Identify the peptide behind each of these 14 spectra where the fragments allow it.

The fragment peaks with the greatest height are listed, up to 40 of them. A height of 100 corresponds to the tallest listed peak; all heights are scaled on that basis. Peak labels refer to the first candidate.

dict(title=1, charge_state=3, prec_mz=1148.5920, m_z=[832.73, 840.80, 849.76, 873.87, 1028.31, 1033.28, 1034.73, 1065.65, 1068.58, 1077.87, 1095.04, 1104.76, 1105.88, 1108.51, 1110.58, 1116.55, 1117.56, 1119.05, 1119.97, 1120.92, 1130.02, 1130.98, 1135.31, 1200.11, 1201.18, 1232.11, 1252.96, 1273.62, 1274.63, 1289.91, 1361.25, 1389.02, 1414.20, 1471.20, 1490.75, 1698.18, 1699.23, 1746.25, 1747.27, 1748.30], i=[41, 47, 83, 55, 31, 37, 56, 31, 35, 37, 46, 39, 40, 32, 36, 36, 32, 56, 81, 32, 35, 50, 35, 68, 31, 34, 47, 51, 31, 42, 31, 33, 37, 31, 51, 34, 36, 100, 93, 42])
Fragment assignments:
| m/z | ion |
|---|---|
| 849.76 | b18++ |
| 1028.31 | b21++ +PLF |
| 1077.87 | b22++ +V |
| 1135.31 | b23++ +D |
| 1414.20 | b28++ |
Best hit: ESGGTKPATLDTGAVVNVPLFVDEGEEIIIDTR selected as M+1 0.30; or ESGGTKPATLDTGAVVN[Deamidated]VPLFVDEGEEIIIDTR 0.15; or another sequence or form 0.55
Precursor neutral mass: 3442.754 Da (M+1 peak)

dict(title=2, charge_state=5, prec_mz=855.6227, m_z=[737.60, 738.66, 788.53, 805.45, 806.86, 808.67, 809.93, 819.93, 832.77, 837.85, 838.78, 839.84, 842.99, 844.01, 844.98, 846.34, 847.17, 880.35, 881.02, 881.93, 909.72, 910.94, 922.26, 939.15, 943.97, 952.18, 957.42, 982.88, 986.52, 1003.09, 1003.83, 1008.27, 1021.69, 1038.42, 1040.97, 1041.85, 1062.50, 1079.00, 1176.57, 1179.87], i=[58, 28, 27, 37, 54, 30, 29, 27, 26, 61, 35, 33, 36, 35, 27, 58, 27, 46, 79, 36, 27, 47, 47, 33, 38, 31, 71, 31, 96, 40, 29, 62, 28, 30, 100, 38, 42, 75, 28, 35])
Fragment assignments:
| m/z | ion |
|---|---|
| 808.67 | y8 |
| 909.72 | y9 +T |
| 1038.42 | b9 |
| 1021.69 | b27+++ |
Best hit: HFHIHPVLGVWGYFPEEEKNPGASFEGGIMTAFSAVSAR selected as M+2 0.80; or another sequence or form 0.20
Precursor neutral mass: 4273.077 Da (M+2 peak)

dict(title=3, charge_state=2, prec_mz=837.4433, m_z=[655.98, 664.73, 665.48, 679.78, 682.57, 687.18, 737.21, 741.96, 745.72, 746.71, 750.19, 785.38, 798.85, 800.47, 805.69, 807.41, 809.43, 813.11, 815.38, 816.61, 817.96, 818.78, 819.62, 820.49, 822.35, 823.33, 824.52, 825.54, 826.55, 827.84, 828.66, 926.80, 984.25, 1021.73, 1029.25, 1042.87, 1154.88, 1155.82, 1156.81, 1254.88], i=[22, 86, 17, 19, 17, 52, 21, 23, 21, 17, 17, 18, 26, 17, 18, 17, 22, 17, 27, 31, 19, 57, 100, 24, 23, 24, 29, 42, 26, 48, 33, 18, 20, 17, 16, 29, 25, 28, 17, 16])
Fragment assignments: none made
Best hit: none found
Precursor neutral mass: 1672.872 Da

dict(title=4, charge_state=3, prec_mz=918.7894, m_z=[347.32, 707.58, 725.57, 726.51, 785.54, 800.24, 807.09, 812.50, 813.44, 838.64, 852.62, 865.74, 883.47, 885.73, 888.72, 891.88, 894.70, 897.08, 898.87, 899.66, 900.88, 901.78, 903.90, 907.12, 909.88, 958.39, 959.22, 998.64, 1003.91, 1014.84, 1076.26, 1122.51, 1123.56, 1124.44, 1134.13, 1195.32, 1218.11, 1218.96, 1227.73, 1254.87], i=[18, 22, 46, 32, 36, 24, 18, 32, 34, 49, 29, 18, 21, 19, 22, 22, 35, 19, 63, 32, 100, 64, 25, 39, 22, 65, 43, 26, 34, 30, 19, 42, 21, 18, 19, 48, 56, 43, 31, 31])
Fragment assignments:
| m/z | ion |
|---|---|
| 347.32 | y3 +TAR |
| 725.57 | y6 +NTY |
| 838.64 | y7 +L |
| 998.64 | b9 |
| 958.39 | b17++ |
| 1014.84 | b18++ +L |
| 1122.51 | b20++ +NT |
| 707.58 | y6-H2O |
Best hit: WNPSTLAEVTDDMVELILNTYTAR selected as M+2 0.45; or WN[Deamidated]PSTLAEVTDDMVELILNTYTAR selected as M+1 0.35; or another sequence or form 0.20
Species: Selaginella moellendorffii
Precursor neutral mass: 2753.346 Da (M+2 peak)

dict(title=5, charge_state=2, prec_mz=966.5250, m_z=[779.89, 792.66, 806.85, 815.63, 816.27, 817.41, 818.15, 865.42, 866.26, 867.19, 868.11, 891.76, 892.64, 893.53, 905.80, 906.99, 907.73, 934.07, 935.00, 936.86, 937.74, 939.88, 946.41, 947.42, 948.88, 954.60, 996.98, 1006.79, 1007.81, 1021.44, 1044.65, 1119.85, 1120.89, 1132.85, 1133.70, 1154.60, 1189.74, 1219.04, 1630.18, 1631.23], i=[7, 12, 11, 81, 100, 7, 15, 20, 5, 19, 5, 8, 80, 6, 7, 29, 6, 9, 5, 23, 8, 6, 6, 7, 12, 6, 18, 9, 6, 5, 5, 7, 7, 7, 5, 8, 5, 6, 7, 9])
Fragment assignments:
| m/z | ion |
|---|---|
| 792.66 | y7 |
| 905.80 | y8 +L |
| 1006.79 | y9 +T |
| 1119.85 | y10 +L |
| 1219.04 | y11 +V |
| 1630.18 | y15 |
| 815.63 | y15++ |
| 865.42 | y16++ +V |
| 806.85 | y15-H2O++ |
| 906.99 | y17-H2O++ |
| 907.73 | b9-H2O |
| 1007.81 | y9 isotope |
| 1631.23 | y15 isotope |
Best hit: TTVPGQEVLTLTENLTSK selected as M+1 0.60; or another sequence or form 0.40
Precursor neutral mass: 1931.035 Da (M+1 peak)

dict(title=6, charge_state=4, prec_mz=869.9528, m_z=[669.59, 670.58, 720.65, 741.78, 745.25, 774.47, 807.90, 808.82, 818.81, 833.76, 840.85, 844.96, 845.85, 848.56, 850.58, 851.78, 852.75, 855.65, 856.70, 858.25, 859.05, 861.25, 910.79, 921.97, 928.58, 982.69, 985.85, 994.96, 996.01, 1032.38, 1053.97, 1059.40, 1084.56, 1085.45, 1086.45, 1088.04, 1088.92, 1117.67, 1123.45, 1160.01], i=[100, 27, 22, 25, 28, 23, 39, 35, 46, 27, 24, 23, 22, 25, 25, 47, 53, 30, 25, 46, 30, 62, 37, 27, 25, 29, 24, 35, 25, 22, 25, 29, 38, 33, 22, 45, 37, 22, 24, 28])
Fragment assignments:
| m/z | ion |
|---|---|
| 910.79 | y9 |
| 994.96 | y18++ |
| 1059.40 | y19++ +E |
| 1088.04 | y20++ +G |
| 1123.45 | y21++ +A |
| 1053.97 | b19++ |
| 1117.67 | b20++ +Q |
Best hit: KVSTGEHTVEYAGEFIIEDQFGKPGAILVANR selected as M+1 0.85; or another sequence or form 0.15
Bonds covered: 7 of 31
Precursor neutral mass: 3475.782 Da (M+1 peak)

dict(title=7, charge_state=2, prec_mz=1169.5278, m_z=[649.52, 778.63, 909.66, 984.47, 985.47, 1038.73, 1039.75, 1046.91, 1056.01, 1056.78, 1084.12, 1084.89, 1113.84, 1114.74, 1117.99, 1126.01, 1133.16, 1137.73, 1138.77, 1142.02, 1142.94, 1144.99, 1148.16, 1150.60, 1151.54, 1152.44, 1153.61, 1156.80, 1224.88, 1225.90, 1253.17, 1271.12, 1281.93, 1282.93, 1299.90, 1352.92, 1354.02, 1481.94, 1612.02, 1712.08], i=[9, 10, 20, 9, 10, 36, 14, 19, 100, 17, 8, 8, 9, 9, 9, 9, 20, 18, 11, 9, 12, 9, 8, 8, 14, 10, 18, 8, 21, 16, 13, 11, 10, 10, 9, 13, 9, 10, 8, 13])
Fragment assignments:
| m/z | ion |
|---|---|
| 649.52 | y6 |
| 778.63 | y7 +E |
| 909.66 | y8 +M |
| 1038.73 | y9 +E |
| 1137.73 | y10 +V |
| 1224.88 | y11 +S |
| 1352.92 | y12 +Q |
| 1481.94 | y13 +E |
| 1712.08 | y15 +TE |
| 1113.84 | b9 |
| 1299.90 | b11 +SV |
| 1039.75 | y9 isotope |
| 1138.77 | y10 isotope |
| 1225.90 | y11 isotope |
| 1354.02 | y12 isotope |
Best hit: LNPDWTEEQSVEMENAAFAR selected as M+1 0.90
Bonds covered: 9 of 19
Precursor neutral mass: 2337.041 Da (M+1 peak)

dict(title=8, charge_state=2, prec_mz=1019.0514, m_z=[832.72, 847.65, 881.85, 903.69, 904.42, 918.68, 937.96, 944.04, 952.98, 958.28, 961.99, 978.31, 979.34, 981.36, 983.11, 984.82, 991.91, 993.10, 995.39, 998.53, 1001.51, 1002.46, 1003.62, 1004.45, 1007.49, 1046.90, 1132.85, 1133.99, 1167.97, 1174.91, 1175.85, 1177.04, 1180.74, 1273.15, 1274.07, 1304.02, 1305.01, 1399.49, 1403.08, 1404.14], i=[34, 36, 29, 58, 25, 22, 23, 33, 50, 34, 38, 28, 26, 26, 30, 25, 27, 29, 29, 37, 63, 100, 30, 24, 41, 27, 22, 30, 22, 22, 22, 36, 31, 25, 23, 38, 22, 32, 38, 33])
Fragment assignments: none made
Best hit: no reliable match
Precursor neutral mass: 2036.088 Da

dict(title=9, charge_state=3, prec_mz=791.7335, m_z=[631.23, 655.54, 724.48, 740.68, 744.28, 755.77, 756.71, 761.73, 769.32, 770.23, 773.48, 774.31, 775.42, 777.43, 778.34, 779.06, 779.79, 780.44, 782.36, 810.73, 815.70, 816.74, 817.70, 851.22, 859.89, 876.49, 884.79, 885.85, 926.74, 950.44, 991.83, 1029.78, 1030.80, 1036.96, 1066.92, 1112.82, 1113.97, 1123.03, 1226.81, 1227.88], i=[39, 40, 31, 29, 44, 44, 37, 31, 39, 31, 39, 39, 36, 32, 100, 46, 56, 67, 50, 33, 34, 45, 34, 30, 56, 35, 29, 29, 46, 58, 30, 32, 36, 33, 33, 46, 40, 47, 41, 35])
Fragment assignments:
| m/z | ion |
|---|---|
| 740.68 | y7 |
| 926.74 | y8 +W |
| 1112.82 | y9 +W |
| 655.54 | b7 |
| 991.83 | b18++ |
| 851.22 | y15-H2O++ |
| 1113.97 | y9 isotope |
Best hit: KGDAIAVPHGTVN[Deamidated]WWFNSGTSK 0.50; or KGDAIAVPHGTVNWWFNSGTSK selected as M+1 0.30; or another sequence or form 0.20
Precursor neutral mass: 2372.179 Da

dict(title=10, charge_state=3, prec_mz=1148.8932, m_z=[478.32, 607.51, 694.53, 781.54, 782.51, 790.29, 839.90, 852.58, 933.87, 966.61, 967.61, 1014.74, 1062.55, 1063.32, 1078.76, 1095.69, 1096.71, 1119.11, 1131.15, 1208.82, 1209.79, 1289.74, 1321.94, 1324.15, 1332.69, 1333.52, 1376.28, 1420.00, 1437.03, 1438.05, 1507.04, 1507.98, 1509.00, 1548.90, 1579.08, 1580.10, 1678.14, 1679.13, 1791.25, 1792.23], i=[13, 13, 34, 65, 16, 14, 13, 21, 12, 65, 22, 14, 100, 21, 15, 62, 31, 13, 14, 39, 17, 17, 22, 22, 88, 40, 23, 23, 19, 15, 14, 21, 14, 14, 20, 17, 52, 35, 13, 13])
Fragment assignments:
| m/z | ion |
|---|---|
| 607.51 | y5 |
| 694.53 | y6 +S |
| 781.54 | y7 +S |
| 852.58 | y8 +A |
| 966.61 | y9 +N |
| 1095.69 | y10 +E |
| 1208.82 | y11 +L |
| 1321.94 | y12 +L |
| 1078.76 | y20++ |
| 1014.74 | b9 |
| 1289.74 | b11 +FQ |
| 1437.03 | b12 +F |
| 1579.08 | b14 +AA |
| 790.29 | b14++ |
| 1678.14 | b15 +V |
| 839.90 | b15++ |
| 1791.25 | b16 +L |
| 1062.55 | b19++ +FN[Deamidated]A |
| 1332.69 | b24++ |
| 1376.28 | b25++ +S |
| 1420.00 | b26++ +S |
| 1548.90 | b28++ +EE |
| 1324.15 | b24-H2O++ or y24++ |
| 1507.98 | y14 or b13 |
| 782.51 | y7 isotope |
| 967.61 | y9 isotope |
| 1096.71 | y10 isotope |
| 1209.79 | y11 isotope |
| 1580.10 | b14 isotope |
| 1679.13 | b15 isotope |
| 1792.23 | b16 isotope |
Best hit: EEALQNLSEFQFAAVLFN[Deamidated]ALLENASSEESSR 0.30; or EEALQNLSEFQ[Deamidated]FAAVLFNALLENASSEESSR 0.15; or another sequence or form 0.55
Precursor neutral mass: 3443.658 Da

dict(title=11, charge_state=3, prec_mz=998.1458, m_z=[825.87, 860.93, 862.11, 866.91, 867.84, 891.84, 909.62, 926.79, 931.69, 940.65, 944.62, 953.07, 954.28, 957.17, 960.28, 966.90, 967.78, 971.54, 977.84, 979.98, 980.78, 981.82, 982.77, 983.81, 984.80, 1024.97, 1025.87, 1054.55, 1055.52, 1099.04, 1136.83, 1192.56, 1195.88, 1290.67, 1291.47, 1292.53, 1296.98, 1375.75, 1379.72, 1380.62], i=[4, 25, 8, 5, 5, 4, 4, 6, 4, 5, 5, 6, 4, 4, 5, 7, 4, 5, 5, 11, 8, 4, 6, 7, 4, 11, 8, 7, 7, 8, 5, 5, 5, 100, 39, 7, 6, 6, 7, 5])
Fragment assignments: none made
Best hit: unassigned
Precursor neutral mass: 2991.416 Da

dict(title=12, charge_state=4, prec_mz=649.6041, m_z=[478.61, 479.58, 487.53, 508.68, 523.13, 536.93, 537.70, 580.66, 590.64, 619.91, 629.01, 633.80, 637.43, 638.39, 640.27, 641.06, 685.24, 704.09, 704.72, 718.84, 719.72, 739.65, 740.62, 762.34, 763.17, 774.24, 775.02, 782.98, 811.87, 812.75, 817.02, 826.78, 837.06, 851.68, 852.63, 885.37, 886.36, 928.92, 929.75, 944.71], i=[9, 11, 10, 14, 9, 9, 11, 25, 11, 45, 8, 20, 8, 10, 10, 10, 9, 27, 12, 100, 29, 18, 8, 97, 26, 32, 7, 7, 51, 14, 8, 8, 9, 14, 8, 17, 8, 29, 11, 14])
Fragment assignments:
| m/z | ion |
|---|---|
| 718.84 | y12++ |
| 762.34 | y13++ +S |
| 811.87 | y14++ +V |
| 885.37 | y15++ +M[Oxidation] |
| 928.92 | y16++ +S |
| 685.24 | y18+++ +PV |
| 774.24 | y21+++ +PIG |
| 640.27 | b6 |
| 739.65 | b7 +V |
| 487.53 | b9++ +SM[Oxidation] |
| 536.93 | b10++ +V |
| 580.66 | b11++ +S |
| 629.01 | b12++ +P |
| 619.91 | y16+++ or b12-H2O++ |
| 740.62 | b7 isotope |
Best hit: KFPIGPVSM[Oxidation]VSPWNFPLN[Deamidated]LVAHK 0.45; or KFPIGPVSM[Oxidation]VSPWN[Deamidated]FPLNLVAHK 0.40; or another sequence or form 0.15
Precursor neutral mass: 2594.387 Da

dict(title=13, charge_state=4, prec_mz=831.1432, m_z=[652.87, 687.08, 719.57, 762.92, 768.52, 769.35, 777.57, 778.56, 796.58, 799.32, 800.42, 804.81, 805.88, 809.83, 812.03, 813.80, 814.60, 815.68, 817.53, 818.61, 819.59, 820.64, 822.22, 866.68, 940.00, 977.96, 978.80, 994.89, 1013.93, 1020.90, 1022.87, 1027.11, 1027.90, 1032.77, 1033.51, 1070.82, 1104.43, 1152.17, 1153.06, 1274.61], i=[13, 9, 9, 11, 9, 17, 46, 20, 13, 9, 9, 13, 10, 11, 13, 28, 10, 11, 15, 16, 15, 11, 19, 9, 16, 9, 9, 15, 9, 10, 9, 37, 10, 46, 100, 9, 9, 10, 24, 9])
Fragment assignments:
| m/z | ion |
|---|---|
| 777.57 | y7 |
| 1104.43 | y19++ |
| 940.00 | y25+++ |
| 1032.77 | y27+++ +DY |
| 866.68 | b15++ |
| 1013.93 | b18++ +HGT |
| 1070.82 | b19++ +L |
| 1152.17 | b20++ +M[Dioxidation] |
| 768.52 | b13++ or b20+++ |
| 778.56 | y7 isotope |
Best hit: LIDYGFHAPTM[Oxidation]SWPVHGTLM[Dioxidation]IEPTESESK 0.30; or LIDYGFHAPTM[Oxidation]SW[Dioxidation]PVHGTLMIEPTESESK 0.05; or another sequence or form 0.65
Precursor neutral mass: 3320.544 Da

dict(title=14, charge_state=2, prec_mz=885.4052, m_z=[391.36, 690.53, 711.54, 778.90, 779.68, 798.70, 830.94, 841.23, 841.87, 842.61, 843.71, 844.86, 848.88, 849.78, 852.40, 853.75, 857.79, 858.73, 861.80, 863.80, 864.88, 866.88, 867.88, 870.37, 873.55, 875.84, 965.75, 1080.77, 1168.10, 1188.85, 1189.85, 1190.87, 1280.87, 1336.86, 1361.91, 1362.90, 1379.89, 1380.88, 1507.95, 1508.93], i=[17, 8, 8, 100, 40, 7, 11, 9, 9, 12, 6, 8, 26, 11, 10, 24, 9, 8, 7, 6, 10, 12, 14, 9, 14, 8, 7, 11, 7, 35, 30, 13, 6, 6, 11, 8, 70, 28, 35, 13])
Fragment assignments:
| m/z | ion |
|---|---|
| 391.36 | y3 +KPF |
| 965.75 | y8 |
| 1280.87 | b11 |
| 1379.89 | b12 +V |
| 1507.95 | b13 +K |
| 1361.91 | b12-H2O |
| 690.53 | b6 or y6 |
| 1080.77 | y9 or b9 |
| 1380.88 | b12 isotope |
| 1508.93 | b13 isotope |
Best hit: GDFQELDQM[Oxidation]EAVKPF 0.30; or another sequence or form 0.70
Precursor neutral mass: 1768.796 Da

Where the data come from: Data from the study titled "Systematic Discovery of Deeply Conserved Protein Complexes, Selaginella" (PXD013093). The sample material stems from Selaginella moellendorffii. The protein sample was treated with trypsin for digestion. These spectra were measured on Orbitrap Fusion Lumos. Fragments were measured at unit resolution, so match them within 0.5 m/z.